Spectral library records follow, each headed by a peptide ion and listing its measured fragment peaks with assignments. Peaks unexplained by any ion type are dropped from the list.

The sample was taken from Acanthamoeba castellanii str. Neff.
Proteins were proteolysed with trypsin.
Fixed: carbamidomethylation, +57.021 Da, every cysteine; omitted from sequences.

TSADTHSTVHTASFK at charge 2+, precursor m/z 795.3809
110.072 [7%] imm. H
129.103 [5%] y1-H2O
130.087 [1%] y1-NH3
147.113 [5%] y1
171.077 [2%] b2-H2O
189.088 [2%] b2
239.114 [1%] TH internal
242.115 [2%] b3-H2O
294.181 [3%] y2
375.150 [1%] b4
381.215 [6%] y3
452.252 [2%] y4
476.195 [2%] b5
519.234 [2%] b10²⁺
548.783 [2%] y10-H2O²⁺
553.296 [6%] y5
557.793 [2%] y10²⁺
585.259 [2%] a6
595.248 [2%] b6-H2O
599.799 [2%] y11-NH3²⁺
613.259 [3%] b6
639.797 [5%] b13-H2O²⁺
690.355 [9%] y6
701.341 [3%] y13²⁺
786.877 [3%] precursor-NH3²⁺
789.419 [2%] y7
890.470 [6%] y8
900.402 [3%] b9
977.502 [21%] y9
1096.558 [2%] y10-H2O
1114.552 [11%] y10
1215.620 [6%] y11
1296.587 [5%] b13
1589.753 [100%] precursor
How sure: 99%

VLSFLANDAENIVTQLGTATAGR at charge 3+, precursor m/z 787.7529
101.071 [6%] imm. Q
120.081 [7%] imm. F
175.119 [3%] y1
185.165 [11%] a2
201.123 [3%] LS internal
213.159 [10%] b2
230.113 [12%] TQ internal
282.181 [2%] b3-H2O
300.192 [2%] b3
303.179 [3%] y3
348.190 [3%] LSF internal
357.176 [3%] ENI internal
404.224 [9%] y4
442.264 [2%] IVTQ internal
447.261 [3%] b4
461.275 [2%] LSFL internal
475.258 [10%] y5
560.350 [2%] b5
576.310 [14%] y6
615.318 [7%] y7-H2O
633.329 [100%] y7
728.407 [4%] b7-NH3
746.414 [36%] y8
857.433 [4%] y9-NH3
874.472 [19%] y9
914.455 [3%] b9-NH3
975.519 [56%] y10
1057.562 [3%] y11-NH3
1060.522 [4%] b10
1074.589 [15%] y11
1174.576 [15%] b11
1287.647 [11%] b12
How sure: 99%